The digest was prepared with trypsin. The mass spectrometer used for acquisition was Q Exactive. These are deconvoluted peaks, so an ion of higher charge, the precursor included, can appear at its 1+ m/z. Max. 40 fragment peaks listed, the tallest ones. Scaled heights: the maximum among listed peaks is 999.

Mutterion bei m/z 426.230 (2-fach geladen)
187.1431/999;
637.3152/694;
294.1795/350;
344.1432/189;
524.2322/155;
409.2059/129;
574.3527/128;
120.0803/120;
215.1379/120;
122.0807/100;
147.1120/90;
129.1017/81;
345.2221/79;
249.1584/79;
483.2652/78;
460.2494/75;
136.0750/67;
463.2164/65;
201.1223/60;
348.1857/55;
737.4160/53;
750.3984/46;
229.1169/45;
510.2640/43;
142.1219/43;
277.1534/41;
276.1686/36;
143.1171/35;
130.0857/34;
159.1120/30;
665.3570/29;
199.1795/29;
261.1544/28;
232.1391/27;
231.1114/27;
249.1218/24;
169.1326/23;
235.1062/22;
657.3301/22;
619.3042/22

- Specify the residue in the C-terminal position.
  K = lysine.

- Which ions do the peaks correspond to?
    120.0803 immonium F
  129.1017 y1-H2O
  130.0857 y1-NH3
  147.1120 y1
  187.1431 a2
  201.1223 internal-ID-CO
  215.1379 b2
  229.1169 internal-ID
  276.1686 y2-H2O
  277.1534 y2-NH3
  294.1795 y2
  344.1432 internal-IDD
  409.2059 y3
  524.2322 y4
  619.3042 y5-H2O
  637.3152 y5
  750.3984 y6

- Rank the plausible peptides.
  TIIDDFK - 99%

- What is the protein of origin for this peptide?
  Myrosinase 2 (TGG2, Q9C5C2), residues 189 to 195 (shared; other genes: 4).

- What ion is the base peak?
  The peak at m/z 187.1431 comes from a2, that is, the first 2 residues (TI), charge 1+, minus CO.

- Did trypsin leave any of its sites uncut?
  No.

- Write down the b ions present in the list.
  b2.